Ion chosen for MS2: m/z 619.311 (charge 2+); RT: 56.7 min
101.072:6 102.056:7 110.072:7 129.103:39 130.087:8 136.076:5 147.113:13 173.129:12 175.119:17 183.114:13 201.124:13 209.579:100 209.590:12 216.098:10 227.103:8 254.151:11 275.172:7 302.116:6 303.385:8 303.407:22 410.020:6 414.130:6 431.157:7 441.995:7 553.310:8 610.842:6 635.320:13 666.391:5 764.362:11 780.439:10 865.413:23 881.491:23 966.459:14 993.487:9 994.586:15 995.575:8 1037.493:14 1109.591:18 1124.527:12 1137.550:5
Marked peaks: 129.10 -> y1-H2O, 865.41 -> y8, 966.46 -> y9, 1037.49 -> y10, 183.11 -> b2-H2O, 201.12 -> b2, 635.32 -> y6, 147.11 -> y1, 173.13 -> a2, 1124.53 -> y11, 254.15 -> b3-H2O, 764.36 -> y7, 130.09 -> y1-NH3, 275.17 -> y3, 102.06 -> Imm-E, 101.07 -> Imm-Q
Leading candidate: LSATTETMQGAK
Est. probability: 99%
Formula: C50H88N14O20S
Monoisotopic mass: 1236.6020 Da
Backbone bonds with an ion: 8 of 11
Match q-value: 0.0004
Organism: Drosophila melanogaster
Order not shown by the fragments: T7-Q9, G10-A11

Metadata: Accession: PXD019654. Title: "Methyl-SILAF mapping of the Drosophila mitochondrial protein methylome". The sample is from Drosophila melanogaster. The protease used was trypsin. Fragmented using HCD.